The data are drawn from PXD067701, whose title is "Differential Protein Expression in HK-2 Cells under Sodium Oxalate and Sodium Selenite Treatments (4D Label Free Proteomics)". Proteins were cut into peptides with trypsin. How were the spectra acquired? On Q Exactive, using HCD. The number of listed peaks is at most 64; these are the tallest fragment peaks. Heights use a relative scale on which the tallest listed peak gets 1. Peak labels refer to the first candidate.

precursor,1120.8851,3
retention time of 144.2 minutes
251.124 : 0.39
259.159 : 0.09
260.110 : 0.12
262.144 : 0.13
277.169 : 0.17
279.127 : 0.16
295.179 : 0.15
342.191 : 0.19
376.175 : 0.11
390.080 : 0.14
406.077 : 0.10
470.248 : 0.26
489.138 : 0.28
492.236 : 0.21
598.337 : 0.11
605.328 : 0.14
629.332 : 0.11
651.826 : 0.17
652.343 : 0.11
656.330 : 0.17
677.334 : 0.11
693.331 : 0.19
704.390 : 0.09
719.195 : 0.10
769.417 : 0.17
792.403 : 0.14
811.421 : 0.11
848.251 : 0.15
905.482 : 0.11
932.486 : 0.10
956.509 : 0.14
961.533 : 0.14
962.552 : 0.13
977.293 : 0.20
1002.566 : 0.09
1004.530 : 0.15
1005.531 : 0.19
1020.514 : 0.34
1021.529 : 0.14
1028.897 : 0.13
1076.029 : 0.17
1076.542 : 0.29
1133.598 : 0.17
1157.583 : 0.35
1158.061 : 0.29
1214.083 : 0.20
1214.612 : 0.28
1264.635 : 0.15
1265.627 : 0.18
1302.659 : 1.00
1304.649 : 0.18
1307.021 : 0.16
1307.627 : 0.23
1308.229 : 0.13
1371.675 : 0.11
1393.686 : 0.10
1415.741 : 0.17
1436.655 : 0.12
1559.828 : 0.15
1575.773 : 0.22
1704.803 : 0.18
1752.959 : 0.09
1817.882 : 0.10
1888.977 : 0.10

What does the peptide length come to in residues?
It has 27 residues.

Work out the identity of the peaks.
a2	251.12
y2	262.14
internal-MPI	342.19
b3	376.18
internal-PIMQ	470.25
y4	492.24
y5	605.33
y11++	651.83
internal-PIMQW	656.33
y6	704.39
internal-PIMQWL	769.42
y8	961.53
y18++	1076.03
y9	1076.54
y20++	1214.08
y11	1302.66
y12	1415.74
y23++	1436.66
y13	1575.77
y14	1704.80
y15	1817.88
y16	1888.98

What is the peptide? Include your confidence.
FMPIMQWLYFDALEC[+57.0215]LPEDKEVLTEDK
Estimated confidence: 99%

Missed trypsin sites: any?
The count is 1, after K20.

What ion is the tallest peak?
The ion y11 gives the peak at m/z 1302.659; it corresponds to the last 11 residues (PEDKEVLTEDK), charge 1+.

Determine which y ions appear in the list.
y2, y4, y5, y6, y8, y9, y11, y12, y13, y14, y15, y16, y18, y20 and y23.

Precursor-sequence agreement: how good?
m/z calculated: 1120.8674. Resulting error: +15.8 ppm.